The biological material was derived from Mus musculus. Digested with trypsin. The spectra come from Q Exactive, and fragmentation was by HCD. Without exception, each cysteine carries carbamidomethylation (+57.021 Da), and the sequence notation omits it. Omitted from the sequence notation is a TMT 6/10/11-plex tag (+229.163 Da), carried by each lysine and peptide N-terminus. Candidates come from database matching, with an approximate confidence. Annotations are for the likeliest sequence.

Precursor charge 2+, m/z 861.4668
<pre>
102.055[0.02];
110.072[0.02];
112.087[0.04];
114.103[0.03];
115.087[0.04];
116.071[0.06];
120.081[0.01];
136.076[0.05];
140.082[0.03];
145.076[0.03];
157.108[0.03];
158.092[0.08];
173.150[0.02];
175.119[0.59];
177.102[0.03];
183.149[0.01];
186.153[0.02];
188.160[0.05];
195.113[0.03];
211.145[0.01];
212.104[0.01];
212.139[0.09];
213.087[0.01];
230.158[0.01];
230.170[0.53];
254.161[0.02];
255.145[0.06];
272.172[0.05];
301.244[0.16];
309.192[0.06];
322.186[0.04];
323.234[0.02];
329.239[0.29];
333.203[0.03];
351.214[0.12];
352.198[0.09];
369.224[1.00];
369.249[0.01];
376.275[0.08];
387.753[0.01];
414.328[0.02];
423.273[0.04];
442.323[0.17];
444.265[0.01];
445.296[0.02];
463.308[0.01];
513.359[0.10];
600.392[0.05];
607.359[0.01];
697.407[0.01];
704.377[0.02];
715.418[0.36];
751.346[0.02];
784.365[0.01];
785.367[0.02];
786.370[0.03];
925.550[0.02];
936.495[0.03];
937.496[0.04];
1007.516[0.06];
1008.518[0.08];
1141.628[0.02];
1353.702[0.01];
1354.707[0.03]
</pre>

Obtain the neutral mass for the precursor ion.
Applying (m/z − 1.00728) × 2 yields 1720.919 Da.

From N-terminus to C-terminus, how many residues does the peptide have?
14 residues in total.

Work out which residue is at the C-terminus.
Arginine [R].

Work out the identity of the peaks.
175.119 y1 | 272.172 y2 | 369.224 y3 | 1007.516 y9 | 329.239 b1 | 442.323 b2 | 513.359 b3 | 600.392 b4 | 715.418 b5 | 925.550 b7 | 1141.628 b9 | 1353.702 b11 | 157.108 y1-H2O | 158.092 y1-NH3 | 254.161 y2-H2O | 255.145 y2-NH3 | 351.214 y3-H2O | 352.198 y3-NH3 | 697.407 b5-H2O | 301.244 a1 | 414.328 a2 | 183.149 PL-CO internal | 195.113 PP internal | 211.145 PL internal | 213.087 DP internal | 102.055 Imm-E | 112.087 Imm-R-NH3 | 230.170 intact tag

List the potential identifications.
VLASDPLSEPDPPR
P(correct): 0.99
Runners-up: none in contention

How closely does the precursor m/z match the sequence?
The mass error is -0.5 ppm, as the calculated m/z is 861.4672.

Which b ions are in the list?
b1, b2, b3, b4, b5, b7, b9 and b11.

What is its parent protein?
Titin (Ttn, A2ASS6), residues 20579 to 20592.

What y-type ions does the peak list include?
y1, y2, y3 and y9.